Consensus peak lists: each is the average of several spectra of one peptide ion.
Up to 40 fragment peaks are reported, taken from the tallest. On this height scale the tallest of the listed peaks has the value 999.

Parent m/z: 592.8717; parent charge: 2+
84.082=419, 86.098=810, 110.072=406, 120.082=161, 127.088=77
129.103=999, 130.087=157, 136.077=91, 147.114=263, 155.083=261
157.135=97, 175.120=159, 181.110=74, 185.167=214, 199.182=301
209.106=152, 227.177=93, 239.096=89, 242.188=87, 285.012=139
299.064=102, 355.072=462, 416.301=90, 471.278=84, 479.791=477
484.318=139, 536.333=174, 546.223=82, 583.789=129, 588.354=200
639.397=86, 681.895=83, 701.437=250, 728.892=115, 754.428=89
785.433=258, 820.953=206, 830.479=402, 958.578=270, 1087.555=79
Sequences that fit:
#1 ILKEIGDRLK (confident, 99%)
PTMs: none
Chemical formula: C53H97N15O15
Calculated mass: 1183.7289 Da
Explained intensity: 59%
Backbone bonds with an ion: 7 of 9
Source protein: UvrABC system protein A (uvrA, P0A698)
Protein positions: 459-468
Species: Escherichia coli
Residues the ladder does not order: G6-D7, R8-L9
Labelled peaks: 129.103 = y1-H2O+ | 86.098 = immonium L/I | 479.791 = y8++ | 84.082 = immonium K-NH3 | 830.479 = y7+ | 199.182 = a2+ | 958.578 = y8+ | 147.114 = y1+ | 701.437 = y6+ | 588.354 = y5+ | 536.333 = y9++ | 130.087 = y1-NH3+ | 484.318 = b4+ | 227.177 = b2+ | 416.301 = y3+ | 242.188 = y2-H2O+ | 471.278 = y8-NH3++

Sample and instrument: The sample under study is from Escherichia coli. Fragmentation type: HCD.